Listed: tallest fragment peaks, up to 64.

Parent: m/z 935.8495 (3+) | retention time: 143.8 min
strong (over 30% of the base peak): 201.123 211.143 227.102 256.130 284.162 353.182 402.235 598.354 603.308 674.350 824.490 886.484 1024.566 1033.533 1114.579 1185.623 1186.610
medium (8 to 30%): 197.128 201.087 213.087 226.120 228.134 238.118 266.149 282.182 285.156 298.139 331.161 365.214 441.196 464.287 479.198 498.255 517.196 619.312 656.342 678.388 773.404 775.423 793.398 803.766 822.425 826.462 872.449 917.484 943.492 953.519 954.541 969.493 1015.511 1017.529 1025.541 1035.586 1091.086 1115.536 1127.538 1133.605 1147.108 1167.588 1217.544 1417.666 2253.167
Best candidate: ELGPDKFDIVAPSVSILAEPPVAVVDK
ID confidence: possible
Labelled peaks:
824.490  y8+
1185.623  b11+
1114.579  b10+
1024.566  y10+
1015.511  b9+
1167.588  b11-H2O+
953.519  y9+

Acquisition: This sample is of Cupriavidus metallidurans CH34 origin. Conditions of this sample: medium: Tris-buffered mineral salt medium with sodium gluconate. Proteolysis: trypsin. Tandem mass spectra were obtained on Orbitrap Exploris 480 by means of HCD fragmentation.